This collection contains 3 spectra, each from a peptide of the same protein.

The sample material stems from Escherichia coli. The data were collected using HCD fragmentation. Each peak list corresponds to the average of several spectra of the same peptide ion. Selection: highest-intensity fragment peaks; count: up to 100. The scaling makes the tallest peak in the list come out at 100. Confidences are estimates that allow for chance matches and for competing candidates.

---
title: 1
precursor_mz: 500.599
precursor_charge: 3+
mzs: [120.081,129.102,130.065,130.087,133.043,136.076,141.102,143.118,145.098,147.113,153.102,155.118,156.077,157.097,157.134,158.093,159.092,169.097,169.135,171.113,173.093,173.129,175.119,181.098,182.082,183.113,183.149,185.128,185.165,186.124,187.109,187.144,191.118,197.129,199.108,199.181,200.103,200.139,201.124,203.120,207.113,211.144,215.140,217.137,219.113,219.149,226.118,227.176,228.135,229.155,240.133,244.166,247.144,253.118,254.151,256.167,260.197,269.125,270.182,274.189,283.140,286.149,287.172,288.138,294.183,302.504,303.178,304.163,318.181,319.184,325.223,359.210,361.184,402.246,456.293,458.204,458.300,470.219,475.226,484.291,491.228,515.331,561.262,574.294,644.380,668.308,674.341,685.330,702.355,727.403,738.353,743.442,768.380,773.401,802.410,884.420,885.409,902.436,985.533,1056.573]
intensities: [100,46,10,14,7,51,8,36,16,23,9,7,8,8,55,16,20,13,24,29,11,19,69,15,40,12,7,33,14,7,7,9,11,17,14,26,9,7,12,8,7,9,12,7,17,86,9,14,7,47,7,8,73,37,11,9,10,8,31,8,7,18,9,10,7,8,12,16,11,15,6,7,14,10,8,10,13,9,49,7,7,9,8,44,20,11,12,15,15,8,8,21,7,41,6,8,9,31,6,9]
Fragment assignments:
a2 157.134
y1-17 158.093
y1 175.119
y3(2+) 181.098
b2 185.128
int. LVG 270.182
y2-18 286.149
y2 304.163
y3 361.184
y4-17 458.204
y4 475.226
y5 574.294
y6-17 685.330
y6 702.355
b8 727.403
y7 773.401
y8-18 884.420
y8-17 885.409
y8 902.436
Suggested sequence: ALVGSGIEAQVNGER (99%)

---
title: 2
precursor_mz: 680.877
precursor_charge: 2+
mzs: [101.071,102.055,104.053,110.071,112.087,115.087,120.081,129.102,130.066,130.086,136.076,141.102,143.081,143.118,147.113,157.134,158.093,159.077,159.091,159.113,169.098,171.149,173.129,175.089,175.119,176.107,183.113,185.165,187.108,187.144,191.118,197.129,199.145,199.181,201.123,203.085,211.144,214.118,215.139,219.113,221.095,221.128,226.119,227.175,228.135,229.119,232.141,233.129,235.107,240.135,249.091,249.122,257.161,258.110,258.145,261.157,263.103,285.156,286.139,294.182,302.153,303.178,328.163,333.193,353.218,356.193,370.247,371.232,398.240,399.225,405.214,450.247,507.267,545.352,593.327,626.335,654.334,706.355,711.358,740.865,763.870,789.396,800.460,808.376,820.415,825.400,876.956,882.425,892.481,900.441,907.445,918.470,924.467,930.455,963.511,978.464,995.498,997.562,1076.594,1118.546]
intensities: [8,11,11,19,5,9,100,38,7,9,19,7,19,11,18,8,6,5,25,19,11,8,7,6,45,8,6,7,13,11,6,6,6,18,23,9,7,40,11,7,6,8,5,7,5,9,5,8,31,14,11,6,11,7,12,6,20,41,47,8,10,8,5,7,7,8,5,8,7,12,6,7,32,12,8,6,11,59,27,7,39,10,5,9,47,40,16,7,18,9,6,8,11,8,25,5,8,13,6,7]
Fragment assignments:
E immonium 102.055
a2 115.087
F immonium 120.081
y1-18 129.102
y1-17 130.086
b2 143.081
y1 147.113
b3 214.118
a4 257.161
int. AGE 258.110
b4 285.156
y2 294.182
a5 370.247
b5 398.240
y3-18 405.214
y5 593.327
y8 892.481
y9 963.511
y10 1076.594
Suggested sequence: AAAAIAGELGLEFK (99%)

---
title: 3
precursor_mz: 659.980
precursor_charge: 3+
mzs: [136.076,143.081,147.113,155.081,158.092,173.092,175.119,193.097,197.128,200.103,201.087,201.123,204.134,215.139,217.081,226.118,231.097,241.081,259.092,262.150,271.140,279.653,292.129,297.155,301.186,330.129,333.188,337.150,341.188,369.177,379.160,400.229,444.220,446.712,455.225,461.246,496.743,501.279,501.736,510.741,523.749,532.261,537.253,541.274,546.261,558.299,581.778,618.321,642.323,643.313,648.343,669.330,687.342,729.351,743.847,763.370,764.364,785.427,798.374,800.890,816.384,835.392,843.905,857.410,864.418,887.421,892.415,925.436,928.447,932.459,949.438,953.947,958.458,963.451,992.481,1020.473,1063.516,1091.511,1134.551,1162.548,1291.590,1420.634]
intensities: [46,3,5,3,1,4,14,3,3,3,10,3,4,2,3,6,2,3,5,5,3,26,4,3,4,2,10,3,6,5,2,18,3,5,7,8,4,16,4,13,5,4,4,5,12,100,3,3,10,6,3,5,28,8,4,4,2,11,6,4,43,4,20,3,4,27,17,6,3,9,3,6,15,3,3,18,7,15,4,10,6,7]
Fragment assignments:
Y immonium 136.076
int. AA 143.081
y1-17 158.092
int. AE-28 173.092
y1 175.119
int. QA 200.103
int. AE 201.087
int. SL 201.123
int. PQ 226.118
int. EE-28 231.097
int. EE-18 241.081
int. EE 259.092
y2 262.150
y5-17(2+) 271.140
y5(2+) 279.653
b3 292.129
int. PQA 297.155
int. AEE 330.129
y3 333.188
b4 379.160
b8(2+) 446.712
y4 461.246
b9-18(2+) 501.736
b9(2+) 510.741
b10-18(2+) 537.253
y5-17 541.274
b10(2+) 546.261
y5 558.299
b11(2+) 581.778
b6 648.343
y6-18 669.330
y6 687.342
y13(2+) 743.847
b7 763.370
b7 iso1 764.364
y7-18 798.374
y7 816.384
y15-17(2+) 835.392
y15(2+) 843.905
a8 864.418
y8 887.421
b8 892.415
y16(2+) 925.436
y17(2+) 953.947
y9 958.458
a9 992.481
b9 1020.473
a10 1063.516
b10 1091.511
a11 1134.551
b11 1162.548
b12 1291.590
b13 1420.634
Suggested sequence: AGYSLRDEQAAEEPQASR (99%)

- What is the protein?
  Zinc/cadmium/lead-transporting P-type ATPase (zntA, P37617).

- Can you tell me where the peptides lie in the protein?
  AGYSLRDEQAAEEPQASR (107-124), ALVGSGIEAQVNGER (500-514), AAAAIAGELGLEFK (589-602).

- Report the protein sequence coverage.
  The covered part amounts to 47 of 732 residues (6%).